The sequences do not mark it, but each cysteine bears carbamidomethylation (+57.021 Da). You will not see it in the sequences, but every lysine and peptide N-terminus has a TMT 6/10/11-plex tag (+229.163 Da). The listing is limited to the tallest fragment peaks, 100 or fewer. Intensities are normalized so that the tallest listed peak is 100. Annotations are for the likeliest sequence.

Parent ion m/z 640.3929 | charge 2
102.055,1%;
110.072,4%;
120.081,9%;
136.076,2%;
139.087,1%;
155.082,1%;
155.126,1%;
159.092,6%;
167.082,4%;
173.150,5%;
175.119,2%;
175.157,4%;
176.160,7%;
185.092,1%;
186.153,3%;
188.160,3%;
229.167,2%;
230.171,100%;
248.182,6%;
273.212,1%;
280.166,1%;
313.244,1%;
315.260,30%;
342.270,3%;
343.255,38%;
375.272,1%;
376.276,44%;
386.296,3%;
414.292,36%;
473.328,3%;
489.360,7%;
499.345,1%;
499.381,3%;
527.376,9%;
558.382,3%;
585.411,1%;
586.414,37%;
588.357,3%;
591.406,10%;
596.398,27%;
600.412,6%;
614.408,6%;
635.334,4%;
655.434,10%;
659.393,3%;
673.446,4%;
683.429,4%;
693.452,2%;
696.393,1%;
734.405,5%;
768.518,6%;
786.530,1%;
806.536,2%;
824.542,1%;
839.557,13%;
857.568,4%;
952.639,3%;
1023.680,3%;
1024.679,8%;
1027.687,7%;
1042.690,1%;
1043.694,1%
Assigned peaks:
376.28,y1 +K
489.36,y2 +L
586.41,y3 +P
343.26,b1 +I
414.29,b2 +A
527.38,b3 +I
655.43,y4-H3PO4
768.52,y5-H3PO4
839.56,y6-H3PO4
596.40,b4-H3PO4
693.45,b5-H3PO4
806.54,b6-H3PO4
315.26,a1
386.30,a2
499.38,a3
591.41,prec-H3PO4^2+
230.17,whole tag
ID: IAIS(ph)PLK (prob. 99%)
PTMs: phosphorylation on S4 | Explained intensity: 72% | Protein: Protein lin-54 homolog (LIN54, Q6MZP7) | Position in protein: 307-313 | Organism: Homo sapiens | Precursor neutral mass: 1278.771 Da | Stretches of unproven order: none

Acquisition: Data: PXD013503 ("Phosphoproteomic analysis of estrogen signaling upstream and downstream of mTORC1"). The biological source of the sample is Homo sapiens. The sample: strain: MCF-7; material: cells; mixed conditions: estrogen; estrogen plus rapamycin. MS used: Q Exactive.